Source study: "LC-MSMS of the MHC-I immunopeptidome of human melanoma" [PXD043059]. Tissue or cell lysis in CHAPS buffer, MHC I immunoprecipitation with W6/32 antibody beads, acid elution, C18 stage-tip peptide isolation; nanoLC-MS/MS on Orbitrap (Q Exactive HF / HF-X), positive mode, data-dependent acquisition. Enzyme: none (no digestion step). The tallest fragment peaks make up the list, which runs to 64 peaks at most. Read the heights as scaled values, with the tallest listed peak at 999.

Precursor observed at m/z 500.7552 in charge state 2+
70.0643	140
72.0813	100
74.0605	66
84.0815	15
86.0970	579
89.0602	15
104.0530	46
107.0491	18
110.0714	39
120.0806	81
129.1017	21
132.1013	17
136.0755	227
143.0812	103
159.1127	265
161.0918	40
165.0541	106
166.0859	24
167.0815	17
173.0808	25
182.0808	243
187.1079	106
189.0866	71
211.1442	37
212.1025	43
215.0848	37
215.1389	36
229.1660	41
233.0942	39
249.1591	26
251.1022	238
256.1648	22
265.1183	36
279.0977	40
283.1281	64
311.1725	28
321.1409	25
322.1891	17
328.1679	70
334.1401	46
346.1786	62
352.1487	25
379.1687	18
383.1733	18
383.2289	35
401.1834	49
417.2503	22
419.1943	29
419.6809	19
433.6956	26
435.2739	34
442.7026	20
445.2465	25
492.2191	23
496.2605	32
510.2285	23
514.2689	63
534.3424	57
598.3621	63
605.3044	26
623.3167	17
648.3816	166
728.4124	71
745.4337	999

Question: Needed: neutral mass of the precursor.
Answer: Evaluating 2 × (m/z − 1.00728) gives 999.496 Da.

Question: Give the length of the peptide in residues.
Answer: A total of 9 residues.

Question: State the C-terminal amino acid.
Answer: Y, that is, tyrosine.

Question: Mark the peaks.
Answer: 182.08 -> y1 +Y | 283.13 -> y2 +T | 187.11 -> b2 +SV | 419.19 -> b4 +MT | 265.12 -> y2-H2O | 352.15 -> y3-H2O | 401.18 -> b4-H2O | 514.27 -> b5-H2O | 159.11 -> a2 | 328.17 -> int MTL-H2O | 346.18 -> int MTL | 445.25 -> int VMTL | 72.08 -> imm(V) | 74.06 -> imm(T) | 86.10 -> imm(L/I) | 104.05 -> imm(M) | 136.08 -> imm(Y)

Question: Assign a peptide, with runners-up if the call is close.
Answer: SVMTLVSTY (very strong)
Likely co-fragmented peptide: AALPNVIRF, 2+, precursor 500.80. Ions: 143.08 -> b2 | 166.09 -> y1 | 256.16 -> b3 | 322.19 -> y2 | 435.27 -> y3 | 534.34 -> y4 | 648.38 -> y5 | 745.43 -> y6